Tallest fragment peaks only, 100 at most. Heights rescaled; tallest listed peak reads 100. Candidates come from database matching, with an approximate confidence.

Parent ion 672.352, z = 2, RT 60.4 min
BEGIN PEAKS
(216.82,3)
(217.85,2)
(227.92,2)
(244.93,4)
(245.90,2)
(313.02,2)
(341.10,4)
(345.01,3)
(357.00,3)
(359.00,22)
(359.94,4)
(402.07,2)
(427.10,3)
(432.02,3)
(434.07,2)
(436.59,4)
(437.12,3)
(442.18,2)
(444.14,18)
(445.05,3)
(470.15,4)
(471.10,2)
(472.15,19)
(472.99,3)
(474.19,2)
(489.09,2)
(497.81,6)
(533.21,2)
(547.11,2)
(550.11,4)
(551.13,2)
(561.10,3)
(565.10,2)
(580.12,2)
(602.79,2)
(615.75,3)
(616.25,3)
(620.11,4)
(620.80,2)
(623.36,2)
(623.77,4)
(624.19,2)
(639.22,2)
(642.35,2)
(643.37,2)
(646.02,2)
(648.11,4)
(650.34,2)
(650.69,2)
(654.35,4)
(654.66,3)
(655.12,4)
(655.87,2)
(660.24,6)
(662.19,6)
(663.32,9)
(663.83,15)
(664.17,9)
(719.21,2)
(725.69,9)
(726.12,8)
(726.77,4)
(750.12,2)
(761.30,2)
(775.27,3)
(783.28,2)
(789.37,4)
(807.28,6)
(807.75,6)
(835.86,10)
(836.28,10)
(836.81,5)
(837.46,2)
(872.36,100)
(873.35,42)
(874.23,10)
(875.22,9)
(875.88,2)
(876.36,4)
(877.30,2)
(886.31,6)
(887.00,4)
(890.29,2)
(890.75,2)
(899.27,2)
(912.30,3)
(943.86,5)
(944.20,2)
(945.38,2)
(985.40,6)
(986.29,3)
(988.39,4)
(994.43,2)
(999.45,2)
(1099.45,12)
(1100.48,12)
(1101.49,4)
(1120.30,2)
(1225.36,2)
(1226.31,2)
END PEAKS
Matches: {"LMNLPITEEGAR": "99%"}
PTMs: none
Molecular formula: C57H98N16O19S
Theoretical neutral mass: 1342.6915 Da
Matched intensity: 50%
Bonds covered: 8 of 11
Neutral mass: 1342.689 Da
Residues the ladder does not order: E9-R12
Marked peaks:
432.02 → y_4
561.10 → y_5
662.19 → y_6
775.27 → y_7
872.36 → y_8
436.59 → y_8++
985.40 → y_9
1099.45 → y_10
615.75 → y_11++
244.93 → b_2
359.00 → b_3
472.15 → b_4
912.30 → b_8
341.10 → b_3-H2O
444.14 → a_4
654.35 → a_6
663.32 → prec-H2O++
359.94 → b_3 isotope
472.99 → b_4 isotope
873.35 → y_8 isotope
986.29 → y_9 isotope

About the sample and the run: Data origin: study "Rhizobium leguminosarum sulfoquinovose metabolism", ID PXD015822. The biological material was derived from Rhizobium cf. leguminosarum. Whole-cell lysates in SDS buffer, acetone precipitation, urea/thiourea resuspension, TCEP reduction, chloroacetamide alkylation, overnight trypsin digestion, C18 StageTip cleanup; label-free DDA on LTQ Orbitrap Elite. Sample conditions: material: whole cell lysate; treatment: sulfoquinovose. For digestion, trypsin was used. Fragmentation was carried out by CID, with LTQ Orbitrap Elite as the instrument. Fragment m/z values are accurate only to about 0.5.